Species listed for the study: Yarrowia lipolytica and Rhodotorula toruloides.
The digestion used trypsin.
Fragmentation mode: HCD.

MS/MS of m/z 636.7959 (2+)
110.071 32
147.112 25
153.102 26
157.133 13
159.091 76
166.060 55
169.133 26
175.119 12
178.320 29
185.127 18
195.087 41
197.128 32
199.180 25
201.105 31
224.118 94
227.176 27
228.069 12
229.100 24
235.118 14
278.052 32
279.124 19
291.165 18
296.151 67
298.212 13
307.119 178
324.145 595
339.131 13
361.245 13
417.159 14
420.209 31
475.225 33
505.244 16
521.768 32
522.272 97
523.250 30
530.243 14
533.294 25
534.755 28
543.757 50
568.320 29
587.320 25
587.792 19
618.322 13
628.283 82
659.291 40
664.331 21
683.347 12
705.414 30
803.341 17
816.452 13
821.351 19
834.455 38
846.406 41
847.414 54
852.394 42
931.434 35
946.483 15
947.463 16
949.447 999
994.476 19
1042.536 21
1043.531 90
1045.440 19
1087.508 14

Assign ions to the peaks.
imm(H) (110.071), y1 (147.112), imm(W) (159.091), internal HP (235.118), y3 (291.165), a2 (296.151), b2 (324.145), internal PGMM (417.159), y4 (420.209), y9^2+ (475.225), internal PGMML (530.243), y5 (533.294), y10-18^2+ (534.755), y10^2+ (543.757), precursor-17^2+ (628.283), internal PGMMLE (659.291), y6 (664.331), y8 (852.394), y9-18 (931.434), y9 (949.447)

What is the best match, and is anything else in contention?
WHPGMMLEGSK (99%)